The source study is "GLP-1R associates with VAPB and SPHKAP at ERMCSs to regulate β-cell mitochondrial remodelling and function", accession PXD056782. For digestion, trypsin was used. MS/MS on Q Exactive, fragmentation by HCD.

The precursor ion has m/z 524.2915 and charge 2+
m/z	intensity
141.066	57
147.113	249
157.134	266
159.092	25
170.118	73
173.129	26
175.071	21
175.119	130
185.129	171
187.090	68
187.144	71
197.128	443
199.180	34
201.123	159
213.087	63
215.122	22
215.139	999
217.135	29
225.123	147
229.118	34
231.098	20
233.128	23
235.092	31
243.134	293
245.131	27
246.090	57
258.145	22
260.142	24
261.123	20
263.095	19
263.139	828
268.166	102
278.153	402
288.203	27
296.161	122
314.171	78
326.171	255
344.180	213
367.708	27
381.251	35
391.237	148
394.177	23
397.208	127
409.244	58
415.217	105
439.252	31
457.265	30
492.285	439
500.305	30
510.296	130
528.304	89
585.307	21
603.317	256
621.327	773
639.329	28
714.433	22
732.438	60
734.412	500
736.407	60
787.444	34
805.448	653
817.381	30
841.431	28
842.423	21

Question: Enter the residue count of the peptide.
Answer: It has 9 residues.

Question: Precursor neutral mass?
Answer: 1046.568 Da, the result of (m/z minus 1.00728) times 2.

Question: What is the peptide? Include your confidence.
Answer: ELALETLMK
Conf.: confident, 99%

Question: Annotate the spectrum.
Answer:
  147.11 y(1)
  278.15 y(2)
  391.24 y(3)
  492.29 y(4)
  621.33 y(5)
  734.41 y(6)
  367.71 y(6) 2+
  805.45 y(7)
  243.13 b(2)
  314.17 b(3)
  260.14 y(2)-H2O
  261.12 y(2)-NH3
  603.32 y(5)-H2O
  787.44 y(7)-H2O
  225.12 b(2)-H2O
  296.16 b(3)-H2O
  409.24 b(4)-H2O
  639.33 b(6)-H2O
  215.14 a(2)
  157.13 LA-CO internal
  185.13 LA internal
  213.09 ET-H2O internal
  217.14 LM-CO internal
  231.10 ET internal
  245.13 LM internal
  326.17 LET-H2O internal
  344.18 LET internal
  415.22 ALET internal
  457.27 LETL internal